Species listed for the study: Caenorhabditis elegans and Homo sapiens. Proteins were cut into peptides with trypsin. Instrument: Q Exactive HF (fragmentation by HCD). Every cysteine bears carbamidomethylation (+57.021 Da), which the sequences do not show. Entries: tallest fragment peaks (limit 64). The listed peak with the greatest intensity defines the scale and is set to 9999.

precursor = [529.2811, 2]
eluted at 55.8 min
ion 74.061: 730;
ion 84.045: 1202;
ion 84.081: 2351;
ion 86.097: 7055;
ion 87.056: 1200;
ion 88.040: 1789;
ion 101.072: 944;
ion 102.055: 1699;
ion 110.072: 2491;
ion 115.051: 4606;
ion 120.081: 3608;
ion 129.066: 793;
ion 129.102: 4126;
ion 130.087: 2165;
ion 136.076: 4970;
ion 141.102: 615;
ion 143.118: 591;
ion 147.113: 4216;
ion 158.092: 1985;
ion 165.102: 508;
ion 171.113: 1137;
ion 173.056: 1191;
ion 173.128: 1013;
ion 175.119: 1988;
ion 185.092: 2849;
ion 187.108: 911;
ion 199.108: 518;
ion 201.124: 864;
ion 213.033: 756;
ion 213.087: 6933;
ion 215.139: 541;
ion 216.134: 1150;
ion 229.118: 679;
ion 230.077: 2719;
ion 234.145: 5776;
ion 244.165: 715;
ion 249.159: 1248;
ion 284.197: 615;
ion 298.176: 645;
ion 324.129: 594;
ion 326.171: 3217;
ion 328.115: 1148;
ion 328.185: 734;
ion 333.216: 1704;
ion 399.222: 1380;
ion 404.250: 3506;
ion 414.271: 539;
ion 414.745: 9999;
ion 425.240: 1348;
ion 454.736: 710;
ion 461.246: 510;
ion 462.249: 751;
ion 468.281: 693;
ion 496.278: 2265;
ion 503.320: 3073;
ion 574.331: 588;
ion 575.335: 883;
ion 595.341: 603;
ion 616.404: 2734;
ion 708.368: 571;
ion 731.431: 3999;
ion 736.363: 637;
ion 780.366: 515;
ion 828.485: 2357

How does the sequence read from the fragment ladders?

Precursor record: m/z 529.2811 | charge 2+ | neutral mass 1056.548 Da.

y series, C-terminal residue first, counted from water plus a proton (19.018):
y1 147.113: +128.095 = K
y2 234.145: +87.032 = S
y3 333.216: +99.071 = V
y4 404.250: +71.034 = A
y5 503.320: +99.070 = V
y6 616.404: +113.084 = L/I
y7 731.431: +115.027 = D
y8 828.485: +97.054 = P
The whole peptide (MH+) lies 229.07 above the last y ion, matching a gap, perhaps D + N

The b ladder begins at 1.007 (a proton) and is read from the N-terminus:
b? 115.051: +114.044 = perhaps N, or G + G
b? 230.077: +115.026 = D

What the steps support is (114.044 Da)DPDLVAVSK; they leave the rest open. Read L as L or I.

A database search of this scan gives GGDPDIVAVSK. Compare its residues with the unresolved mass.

114.044 = GG (calculated 114.043)
Whole peptide: calculated 1056.545 Da, measured 1056.548.

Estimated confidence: 99%
Assigned peaks:
414.75 → y(8) 2+
86.10 → Imm-L/I
213.09 → internal DP
234.15 → y(2)
115.05 → b(2)
147.11 → y(1)
129.10 → y(1)-H2O
731.43 → y(7)
404.25 → y(4)
326.17 → internal PDI
503.32 → y(5)
185.09 → internal DP-CO
616.40 → y(6)
230.08 → b(3)
828.49 → y(8)
84.08 → Imm-K-NH3
496.28 → internal PDIVA
130.09 → y(1)-NH3
88.04 → Imm-D
333.22 → y(3)
399.22 → internal DIVA
425.24 → internal PDIV
87.06 → a(2)
173.06 → internal GD
216.13 → y(2)-H2O
328.12 → internal DPD
171.11 → internal VA
187.11 → internal VS
201.12 → internal DI-CO
328.19 → internal DIV
229.12 → internal DI
284.20 → internal IVA
595.34 → internal PDIVAV
143.12 → internal VA-CO